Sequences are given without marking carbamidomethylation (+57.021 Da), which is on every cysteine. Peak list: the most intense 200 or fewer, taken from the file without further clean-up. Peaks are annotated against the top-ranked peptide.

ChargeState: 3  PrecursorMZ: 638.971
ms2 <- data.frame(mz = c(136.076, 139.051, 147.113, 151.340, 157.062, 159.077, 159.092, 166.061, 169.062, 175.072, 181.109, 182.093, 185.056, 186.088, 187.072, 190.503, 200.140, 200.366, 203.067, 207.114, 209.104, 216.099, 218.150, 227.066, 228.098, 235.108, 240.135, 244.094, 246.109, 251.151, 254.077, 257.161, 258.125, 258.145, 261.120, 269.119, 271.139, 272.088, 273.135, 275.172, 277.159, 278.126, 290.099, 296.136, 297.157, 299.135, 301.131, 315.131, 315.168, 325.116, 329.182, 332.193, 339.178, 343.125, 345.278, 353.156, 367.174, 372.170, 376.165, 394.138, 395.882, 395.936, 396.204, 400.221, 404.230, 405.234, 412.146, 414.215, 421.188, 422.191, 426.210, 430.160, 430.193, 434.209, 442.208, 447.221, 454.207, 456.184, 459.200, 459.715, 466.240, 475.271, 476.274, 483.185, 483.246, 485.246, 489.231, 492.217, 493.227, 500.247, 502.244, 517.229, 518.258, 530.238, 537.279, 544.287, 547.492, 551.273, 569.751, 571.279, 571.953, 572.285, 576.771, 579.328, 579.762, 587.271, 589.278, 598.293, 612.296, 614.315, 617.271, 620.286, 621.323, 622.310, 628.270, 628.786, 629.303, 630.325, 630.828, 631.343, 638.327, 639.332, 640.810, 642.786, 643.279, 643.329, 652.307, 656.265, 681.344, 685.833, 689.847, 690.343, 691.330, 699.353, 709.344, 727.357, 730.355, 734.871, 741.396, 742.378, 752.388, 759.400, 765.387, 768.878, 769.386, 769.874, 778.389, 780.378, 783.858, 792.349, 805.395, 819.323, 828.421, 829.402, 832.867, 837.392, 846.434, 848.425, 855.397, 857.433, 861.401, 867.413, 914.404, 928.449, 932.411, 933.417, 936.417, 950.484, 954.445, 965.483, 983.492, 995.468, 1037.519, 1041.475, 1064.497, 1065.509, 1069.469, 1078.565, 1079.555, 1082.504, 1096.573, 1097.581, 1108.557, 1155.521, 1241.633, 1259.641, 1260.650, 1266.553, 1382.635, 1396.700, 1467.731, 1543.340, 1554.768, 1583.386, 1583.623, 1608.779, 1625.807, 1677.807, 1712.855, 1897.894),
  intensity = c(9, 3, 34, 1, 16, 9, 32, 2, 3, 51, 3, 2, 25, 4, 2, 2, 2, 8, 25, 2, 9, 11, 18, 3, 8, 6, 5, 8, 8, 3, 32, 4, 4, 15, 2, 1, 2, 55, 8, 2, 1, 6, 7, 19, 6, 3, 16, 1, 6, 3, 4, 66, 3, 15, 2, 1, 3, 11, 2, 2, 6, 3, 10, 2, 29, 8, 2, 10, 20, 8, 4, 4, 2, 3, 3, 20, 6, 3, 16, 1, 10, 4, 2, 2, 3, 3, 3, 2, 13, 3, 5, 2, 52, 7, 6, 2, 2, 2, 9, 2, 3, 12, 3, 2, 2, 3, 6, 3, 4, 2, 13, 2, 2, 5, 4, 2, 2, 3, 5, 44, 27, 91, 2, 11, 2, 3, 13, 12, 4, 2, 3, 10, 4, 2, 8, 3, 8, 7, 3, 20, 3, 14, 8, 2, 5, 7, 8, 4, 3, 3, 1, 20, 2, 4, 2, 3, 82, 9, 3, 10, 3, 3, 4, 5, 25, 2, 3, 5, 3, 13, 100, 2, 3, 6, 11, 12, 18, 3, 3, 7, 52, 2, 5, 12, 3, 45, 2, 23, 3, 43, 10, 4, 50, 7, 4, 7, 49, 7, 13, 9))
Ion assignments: 147.113 (y(1)), 275.172 (y(2)), 332.193 (y(3)), 447.221 (y(4)), 518.258 (y(5)), 631.343 (y(6)), 759.400 (y(7)), 846.434 (y(8)), 983.492 (y(9)), 1096.573 (y(10)), 1259.641 (y(11)), 630.325 (y(11)^2), 1396.700 (y(12)), 1467.731 (y(13)), 1554.768 (y(14)), 1625.807 (y(15)), 203.067 (b(2)), 290.099 (b(3)), 656.265 (b(7)), 819.323 (b(8)), 932.411 (b(9)), 1069.469 (b(10)), 642.786 (b(12)^2), 257.161 (y(2)-H2O), 258.145 (y(2)-NH3), 315.168 (y(3)-NH3), 430.193 (y(4)-NH3), 500.247 (y(5)-H2O), 614.315 (y(6)-NH3), 741.396 (y(7)-H2O), 742.378 (y(7)-NH3), 828.421 (y(8)-H2O), 829.402 (y(8)-NH3), 965.483 (y(9)-H2O), 483.246 (y(9)-H2O^2), 1078.565 (y(10)-H2O), 1079.555 (y(10)-NH3), 1241.633 (y(11)-H2O), 621.323 (y(11)-H2O^2), 689.847 (y(12)-H2O^2), 690.343 (y(12)-NH3^2), 768.878 (y(14)-H2O^2), 1608.779 (y(15)-NH3), 185.056 (b(2)-H2O), 272.088 (b(3)-H2O), 343.125 (b(4)-H2O), 430.160 (b(5)-H2O), 914.404 (b(9)-H2O), 569.751 (b(11)-H2O^2), 1266.553 (b(12)-H2O), 175.072 (a(2)), 628.270 (a(7)), 1041.475 (a(10)), 159.077 (SA internal), 181.109 (AH-CO internal), 186.088 (GQ internal), 187.072 (AD internal), 209.104 (AH internal), 216.099 (SQ internal), 228.098 (SSA-H2O internal), 244.094 (ADG internal), 246.109 (SSA internal), 251.151 (LH internal), 273.135 (HY-CO internal), 278.126 (SAH-H2O internal), 296.136 (SAH internal), 301.131 (HY internal), 329.182 (SQI internal), 353.156 (HSQ internal), 367.174 (ASAH internal), 372.170 (AHY internal), 400.221 (SQIA internal), 414.215 (HYL internal), 459.200 (SAHY internal), 466.240 (LHSQ internal), 551.273 (HYLH internal), 136.076 (immonium Y), 933.417 (b(9) iso1), 1097.581 (y(10) iso1), 1260.650 (y(11) iso1)
Peptide: DSSASAHYLHSQIADGQK (confidence 99%)
Molecular formula: C80H123N25O30
Calculated mass: 1913.8868 Da
Matched intensity: 63%
Bonds covered: 16 of 17
Neutral mass: 1913.891 Da
Residues whose order the peaks leave open: D1-S2

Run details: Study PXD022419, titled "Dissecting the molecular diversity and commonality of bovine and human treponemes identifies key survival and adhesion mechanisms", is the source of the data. Recorded for this sample: organism: Treponema phagedenis; material: cell pellet. Enzymatic digestion was performed using trypsin. Spectra were acquired on Q Exactive.